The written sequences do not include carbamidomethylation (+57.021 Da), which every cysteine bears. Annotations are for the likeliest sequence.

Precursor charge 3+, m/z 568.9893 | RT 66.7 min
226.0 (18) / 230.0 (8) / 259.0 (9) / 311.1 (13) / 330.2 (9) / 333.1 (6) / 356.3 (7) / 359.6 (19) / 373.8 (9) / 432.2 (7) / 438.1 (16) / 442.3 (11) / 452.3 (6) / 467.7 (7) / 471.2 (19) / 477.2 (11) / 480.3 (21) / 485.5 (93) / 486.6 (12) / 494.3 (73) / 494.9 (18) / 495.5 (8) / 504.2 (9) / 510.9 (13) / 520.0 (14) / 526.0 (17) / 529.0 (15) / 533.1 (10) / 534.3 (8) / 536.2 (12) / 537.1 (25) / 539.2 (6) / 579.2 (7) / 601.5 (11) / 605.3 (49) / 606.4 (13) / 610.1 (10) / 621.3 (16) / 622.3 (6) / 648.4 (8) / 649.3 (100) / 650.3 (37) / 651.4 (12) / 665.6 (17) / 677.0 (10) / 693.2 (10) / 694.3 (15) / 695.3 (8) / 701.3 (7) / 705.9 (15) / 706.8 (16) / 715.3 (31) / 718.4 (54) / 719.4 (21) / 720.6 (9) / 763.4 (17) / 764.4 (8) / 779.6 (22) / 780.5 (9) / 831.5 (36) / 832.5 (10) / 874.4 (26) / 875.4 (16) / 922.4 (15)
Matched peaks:
504.2  y4
605.3  y5 +T
718.4  y6 +I
359.6  y6^2
831.5  y7 +L
480.3  y8^2 +K
529.0  y9^2 +P
536.2  b4
649.3  b5 +L
373.8  b6^2 +P
874.4  b7 +K
494.3  b8^2 +L
601.5  b10^2 +IT
665.6  b11^2 +K
715.3  b12^2 +V
779.6  b13^2 +E
701.3  y6-17
485.5  b8-18^2
621.3  a5
606.4  y5 13C
650.3  b5 13C
719.4  y6 13C
832.5  y7 13C
875.4  b7 13C
Top candidate: SERYLPKLITKVEE
Est. probability: 0.99
Modifications: none
Mass error: +0.2 ppm
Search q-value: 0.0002
From protein: Sulfite reductase [NADPH] subunit beta (sir1, Q1K9C2)
Protein positions: 1341-1354
Organism: Schizosaccharomyces pombe
Observed mass: 1703.946 Da
Order taken from the database: S1-Y4

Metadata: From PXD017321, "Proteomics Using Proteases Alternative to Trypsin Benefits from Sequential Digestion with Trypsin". This one is from Schizosaccharomyces pombe OY26. The study compares proteases alternative to trypsin (elastase, AspN, GluC, chymotrypsin, proteinase K), alone or in sequential digestion with trypsin, for protein identification and sequence coverage in fission yeast whole cell lysates. The runs deposited here are replicate digests of one lysate with AspN or GluC. Conditions of this sample: strain: oy26; material: whole cell lysate; extract: in-gel digest with GluC. Enzyme used for proteolysis: Glu-C. For these measurements the instrument was LTQ Orbitrap Elite and fragmentation was done by CID. Fragment m/z values are accurate only to about 0.5.